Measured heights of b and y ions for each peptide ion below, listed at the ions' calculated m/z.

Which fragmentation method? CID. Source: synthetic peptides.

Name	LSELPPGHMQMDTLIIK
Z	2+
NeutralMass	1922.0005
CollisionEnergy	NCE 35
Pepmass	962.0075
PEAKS
#1 330.17 : 2 b3
#2 373.28 : 1 y3
#3 416.22 : 1 b8++
#4 443.25 : 1 b4
#5 481.27 : 1 y8++
#6 486.36 : 1 y4
#7 545.77 : 1 b10++
#8 587.41 : 5 y5
#9 615.32 : 1 y10++
#10 637.36 : 1 b6
#11 643.83 : 1 y11++
#12 692.36 : 2 y12++
#13 694.38 : 1 b7
#14 702.44 : 1 y6
#15 719.33 : 2 b13++
#16 740.89 : 100 y13++
#17 775.87 : 2 b14++
#18 797.43 : 10 y14++
#19 831.44 : 3 b8
#20 832.41 : 3 b15++
#21 833.48 : 1 y7
#22 861.95 : 3 y15++
#23 888.95 : 1 b16++
#24 1090.54 : 1 b10
#25 1092.58 : 4 y9
#26 1221.58 : 4 b11
#27 1229.64 : 2 y10
#28 1286.66 : 2 y11
#29 1336.60 : 5 b12
#30 1383.71 : 8 y12
#31 1437.65 : 1 b13
#32 1480.77 : 19 y13
#33 1550.73 : 1 b14
#34 1593.85 : 1 y14
#35 1663.82 : 3 b15
#36 1776.90 : 1 b16
END

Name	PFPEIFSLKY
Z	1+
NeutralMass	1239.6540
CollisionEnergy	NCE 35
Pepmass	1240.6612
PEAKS
#1 471.22 : 29 b4
#2 510.29 : 6 y4
#3 584.31 : 41 b5
#4 657.36 : 25 y5
#5 731.38 : 67 b6
#6 770.44 : 19 y6
#7 818.41 : 36 b7
#8 899.49 : 1 y7
#9 931.49 : 72 b8
#10 996.54 : 98 y8
#11 1059.59 : 100 b9
#12 1143.61 : 6 y9
END

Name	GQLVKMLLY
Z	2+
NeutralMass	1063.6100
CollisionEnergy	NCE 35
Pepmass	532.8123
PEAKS
#1 182.08 : 45 y1
#2 186.09 : 28 b2
#3 295.17 : 34 y2
#4 299.17 : 31 b3
#5 329.19 : 1 b6++
#6 334.20 : 1 y5++
#7 385.73 : 2 b7++
#8 398.24 : 22 b4
#9 408.25 : 2 y3
#10 440.27 : 4 y7++
#11 442.28 : 21 b8++
#12 504.30 : 10 y8++
#13 526.33 : 1 b5
#14 539.29 : 2 y4
#15 657.38 : 4 b6
#16 667.38 : 35 y5
#17 766.45 : 61 y6
#18 770.46 : 46 b7
#19 879.54 : 56 y7
#20 883.54 : 100 b8
END

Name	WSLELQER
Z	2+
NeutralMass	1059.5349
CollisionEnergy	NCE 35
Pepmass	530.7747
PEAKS
#1 175.12 : 7 y1
#2 273.16 : 1 y4++
#3 274.12 : 24 b2
#4 304.16 : 24 y2
#5 337.68 : 1 y5++
#6 387.20 : 3 b3
#7 394.22 : 7 y6++
#8 432.22 : 46 y3
#9 437.74 : 1 y7++
#10 516.25 : 17 b4
#11 545.30 : 52 y4
#12 629.33 : 5 b5
#13 674.35 : 51 y5
#14 757.39 : 4 b6
#15 787.43 : 100 y6
#16 874.46 : 27 y7
#17 886.43 : 2 b7
END

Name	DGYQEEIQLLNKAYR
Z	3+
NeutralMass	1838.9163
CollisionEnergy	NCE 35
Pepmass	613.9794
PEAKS
#1 173.06 : 1 b2
#2 175.12 : 1 y1
#3 205.11 : 1 y3++
#4 269.16 : 1 y4++
#5 326.18 : 4 y5++
#6 336.12 : 7 b3
#7 338.18 : 1 y2
#8 382.72 : 2 y6++
#9 409.22 : 2 y3
#10 439.27 : 6 y7++
#11 464.18 : 4 b4
#12 503.30 : 12 y8++
#13 537.31 : 1 y4
#14 559.84 : 12 y9++
#15 593.22 : 4 b5
#16 624.36 : 14 y10++
#17 651.36 : 2 y5
#18 688.88 : 57 y11++
#19 716.36 : 1 b12++
#20 722.26 : 1 b6
#21 751.88 : 1 b13++
#22 752.91 : 100 y12++
#23 764.44 : 1 y6
#24 833.41 : 1 b14++
#25 834.44 : 14 y13++
#26 835.35 : 2 b7
#27 862.95 : 2 y14++
#28 877.53 : 1 y7
#29 963.41 : 1 b8
#30 1005.58 : 1 y8
#31 1076.49 : 1 b9
#32 1118.67 : 1 y9
#33 1189.57 : 1 b10
#34 1303.62 : 1 b11
END

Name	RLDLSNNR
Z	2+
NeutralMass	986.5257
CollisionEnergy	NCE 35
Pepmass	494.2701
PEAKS
#1 175.12 : 24 y1
#2 270.19 : 11 b2
#3 289.16 : 20 y2
#4 293.17 : 3 b5++
#5 302.16 : 1 y5++
#6 350.19 : 2 b6++
#7 385.22 : 100 b3
#8 403.20 : 4 y3
#9 407.21 : 8 b7++
#10 416.22 : 13 y7++
#11 490.24 : 2 y4
#12 498.30 : 5 b4
#13 585.34 : 10 b5
#14 603.32 : 97 y5
#15 699.38 : 11 b6
#16 718.35 : 13 y6
#17 813.42 : 17 b7
#18 831.43 : 12 y7
END

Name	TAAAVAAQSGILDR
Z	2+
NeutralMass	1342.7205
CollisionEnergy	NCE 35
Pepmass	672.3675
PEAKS
#1 244.13 : 8 b3
#2 290.15 : 16 y2
#3 315.17 : 14 b4
#4 394.72 : 1 y7++
#5 403.23 : 45 y3
#6 414.23 : 27 b5
#7 430.24 : 1 y8++
#8 465.75 : 1 y9++
#9 485.27 : 22 b6
#10 515.29 : 2 y10++
#11 516.31 : 18 y4
#12 550.81 : 3 y11++
#13 556.31 : 20 b7
#14 573.34 : 61 y5
#15 586.33 : 14 y12++
#16 660.37 : 52 y6
#17 684.37 : 13 b8
#18 771.40 : 38 b9
#19 788.43 : 43 y7
#20 828.42 : 8 b10
#21 859.46 : 67 y8
#22 930.50 : 100 y9
#23 941.51 : 31 b11
#24 1029.57 : 23 y10
#25 1054.59 : 16 b12
#26 1100.61 : 6 y11
#27 1169.62 : 7 b13
#28 1171.64 : 3 y12
#29 1242.68 : 1 y13
END

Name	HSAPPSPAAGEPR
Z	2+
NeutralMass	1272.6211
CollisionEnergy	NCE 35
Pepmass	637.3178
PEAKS
#1 225.10 : 20 b2
#2 272.17 : 16 y2
#3 296.14 : 15 b3
#4 337.67 : 1 b7++
#5 349.19 : 1 y7++
#6 373.19 : 1 b8++
#7 393.19 : 1 b4
#8 401.21 : 1 y3
#9 437.21 : 1 b10++
#10 441.23 : 1 y9++
#11 458.24 : 2 y4
#12 489.75 : 51 y10++
#13 490.24 : 51 b5
#14 525.27 : 5 y11++
#15 529.27 : 1 y5
#16 550.26 : 1 b12++
#17 568.79 : 1 y12++
#18 577.27 : 2 b6
#19 600.31 : 1 y6
#20 674.33 : 1 b7
#21 697.36 : 6 y7
#22 745.36 : 1 b8
#23 784.39 : 2 y8
#24 816.40 : 1 b9
#25 873.42 : 1 b10
#26 881.45 : 11 y9
#27 978.50 : 100 y10
#28 1002.46 : 16 b11
#29 1049.54 : 36 y11
#30 1099.52 : 1 b12
#31 1136.57 : 8 y12
END

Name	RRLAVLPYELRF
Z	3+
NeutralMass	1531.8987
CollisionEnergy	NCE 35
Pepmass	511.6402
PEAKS
#1 157.11 : 3 b2++
#2 166.09 : 20 y1
#3 213.65 : 2 b3++
#4 218.14 : 1 y3++
#5 249.17 : 6 b4++
#6 298.70 : 9 b5++
#7 313.21 : 12 b2
#8 322.19 : 3 y2
#9 355.25 : 19 b6++
#10 364.19 : 7 y5++
#11 403.77 : 7 b7++
#12 412.72 : 26 y6++
#13 426.29 : 8 b3
#14 435.27 : 44 y3
#15 469.26 : 9 y7++
#16 497.33 : 23 b4
#17 518.79 : 1 y8++
#18 549.82 : 100 b9++
#19 554.31 : 2 y9++
#20 564.31 : 8 y4
#21 596.40 : 6 b5
#22 606.37 : 9 b10++
#23 610.86 : 9 y10++
#24 684.42 : 37 b11++
#25 709.48 : 6 b6
#26 727.38 : 36 y5
#27 806.54 : 1 b7
#28 824.43 : 26 y6
#29 937.51 : 2 y7
#30 969.60 : 1 b8
#31 1036.58 : 1 y8
#32 1098.64 : 1 b9
#33 1107.62 : 1 y9
#34 1220.70 : 1 y10
END

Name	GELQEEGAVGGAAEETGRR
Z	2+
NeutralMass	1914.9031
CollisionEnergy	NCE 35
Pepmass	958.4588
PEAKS
#1 300.16 : 1 b3
#2 331.22 : 1 y2
#3 388.24 : 1 y3
#4 428.21 : 2 b4
#5 489.29 : 9 y4
#6 502.25 : 3 y10++
#7 551.78 : 3 y11++
#8 557.26 : 3 b5
#9 587.30 : 2 y12++
#10 615.81 : 47 y13++
#11 618.33 : 8 y5
#12 680.33 : 24 y14++
#13 686.30 : 2 b6
#14 743.32 : 2 b7
#15 744.86 : 4 y15++
#16 747.37 : 1 y6
#17 808.88 : 2 y16++
#18 814.36 : 5 b8
#19 818.41 : 3 y7
#20 865.43 : 100 y17++
#21 871.40 : 2 b18++
#22 889.45 : 2 y8
#23 913.43 : 6 b9
#24 946.47 : 4 y9
#25 970.45 : 1 b10
#26 1003.49 : 7 y10
#27 1027.47 : 1 b11
#28 1098.51 : 1 b12
#29 1102.56 : 2 y11
#30 1169.54 : 2 b13
#31 1173.60 : 2 y12
#32 1230.62 : 5 y13
#33 1298.59 : 3 b14
#34 1359.66 : 1 y14
#35 1427.63 : 2 b15
#36 1488.70 : 1 y15
#37 1528.68 : 1 b16
#38 1585.70 : 1 b17
#39 1616.76 : 1 y16
#40 1741.80 : 9 b18
END

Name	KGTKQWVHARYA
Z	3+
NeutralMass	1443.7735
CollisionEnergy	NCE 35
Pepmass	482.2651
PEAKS
#1 186.12 : 1 b2
#2 205.11 : 1 y3++
#3 208.14 : 1 b4++
#4 253.12 : 3 y2
#5 287.17 : 2 b3
#6 309.16 : 24 y5++
#7 358.70 : 5 y6++
#8 365.21 : 2 b6++
#9 409.22 : 5 y3
#10 414.74 : 10 b7++
#11 415.27 : 14 b4
#12 451.74 : 9 y7++
#13 480.26 : 1 y4
#14 515.76 : 4 y8++
#15 518.79 : 1 b9++
#16 543.32 : 4 b5
#17 579.81 : 2 y9++
#18 617.32 : 40 y5
#19 630.34 : 3 y10++
#20 658.85 : 100 y11++
#21 678.37 : 4 b11++
#22 716.38 : 14 y6
#23 729.40 : 1 b6
#24 828.47 : 3 b7
#25 902.46 : 3 y7
#26 1030.52 : 1 y8
#27 1158.62 : 1 y9
END

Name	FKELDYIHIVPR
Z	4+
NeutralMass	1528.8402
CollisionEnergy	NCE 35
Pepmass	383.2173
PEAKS
#1 175.12 : 3 y1
#2 186.12 : 1 y3++
#3 203.11 : 1 b3++
#4 242.67 : 3 y4++
#5 245.49 : 32 y6+++
#6 259.65 : 2 b4++
#7 272.17 : 25 y2
#8 276.17 : 3 b2
#9 299.85 : 13 y7+++
#10 311.20 : 29 y5++
#11 317.17 : 37 b5++
#12 338.19 : 7 y8+++
#13 349.52 : 7 b8+++
#14 367.74 : 29 y6++
#15 371.24 : 22 y3
#16 375.89 : 6 y9+++
#17 387.21 : 1 b9+++
#18 398.70 : 3 b6++
#19 405.21 : 6 b3
#20 418.90 : 4 y10+++
#21 420.23 : 8 b10+++
#22 449.27 : 100 y7++
#23 452.58 : 2 b11+++
#24 461.60 : 74 y11+++
#25 484.32 : 15 y4
#26 506.78 : 49 y8++
#27 518.30 : 9 b4
#28 523.77 : 18 b8++
#29 563.32 : 1 y9++
#30 580.31 : 14 b9++
#31 621.38 : 4 y5
#32 627.85 : 4 y10++
#33 629.85 : 1 b10++
#34 633.32 : 6 b5
#35 678.37 : 1 b11++
#36 796.39 : 1 b6
#37 909.47 : 1 b7
END

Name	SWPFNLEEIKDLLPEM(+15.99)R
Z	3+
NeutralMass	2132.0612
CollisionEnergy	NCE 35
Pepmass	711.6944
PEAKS
#1 226.10 : 1 y3++
#2 274.12 : 19 b2
#3 322.15 : 1 y2
#4 331.17 : 1 y5++
#5 371.17 : 1 b3
#6 387.71 : 1 y6++
#7 445.23 : 1 y7++
#8 451.20 : 1 y3
#9 509.27 : 1 y8++
#10 518.24 : 1 b4
#11 548.25 : 13 y4
#12 565.82 : 1 y9++
#13 630.34 : 1 y10++
#14 632.28 : 1 b5
#15 661.33 : 2 y5
#16 680.33 : 1 b11++
#17 736.87 : 2 b12++
#18 745.37 : 1 b6
#19 751.40 : 1 y12++
#20 774.42 : 1 y6
#21 793.42 : 3 b13++
#22 808.42 : 2 y13++
#23 841.94 : 1 b14++
#24 874.41 : 1 b7
#25 881.96 : 4 y14++
#26 889.44 : 1 y7
#27 906.46 : 1 b15++
#28 930.48 : 100 y15++
#29 979.98 : 1 b16++
#30 1003.45 : 1 b8
#31 1017.54 : 1 y8
#32 1116.54 : 1 b9
#33 1130.62 : 1 y9
#34 1244.63 : 1 b10
#35 1259.67 : 1 y10
#36 1359.66 : 1 b11
#37 1472.74 : 1 b12
#38 1585.83 : 1 b13
#39 1615.84 : 1 y13
END

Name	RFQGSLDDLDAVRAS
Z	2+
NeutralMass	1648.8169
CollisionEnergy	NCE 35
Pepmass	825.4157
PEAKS
#1 304.18 : 2 b2
#2 333.19 : 2 y3
#3 366.21 : 1 y7++
#4 402.70 : 1 b7++
#5 432.24 : 4 b3
#6 432.26 : 4 y4
#7 460.22 : 1 b8++
#8 481.23 : 1 y9++
#9 489.26 : 2 b4
#10 503.29 : 92 y5
#11 516.76 : 1 b9++
#12 537.77 : 1 y10++
#13 574.27 : 3 b10++
#14 576.29 : 3 b5
#15 581.29 : 1 y11++
#16 609.79 : 4 b11++
#17 609.80 : 4 y12++
#18 618.32 : 4 y6
#19 659.33 : 2 b12++
#20 689.37 : 6 b6
#21 731.40 : 75 y7
#22 737.38 : 45 b13++
#23 747.37 : 1 y14++
#24 772.89 : 25 b14++
#25 804.40 : 51 b7
#26 846.43 : 53 y8
#27 919.43 : 100 b8
#28 961.46 : 4 y9
#29 1032.51 : 6 b9
#30 1074.54 : 2 y10
#31 1147.54 : 93 b10
#32 1161.57 : 2 y11
#33 1218.57 : 12 b11
#34 1218.60 : 12 y12
#35 1317.64 : 7 b12
#36 1346.65 : 1 y13
#37 1493.72 : 4 y14
END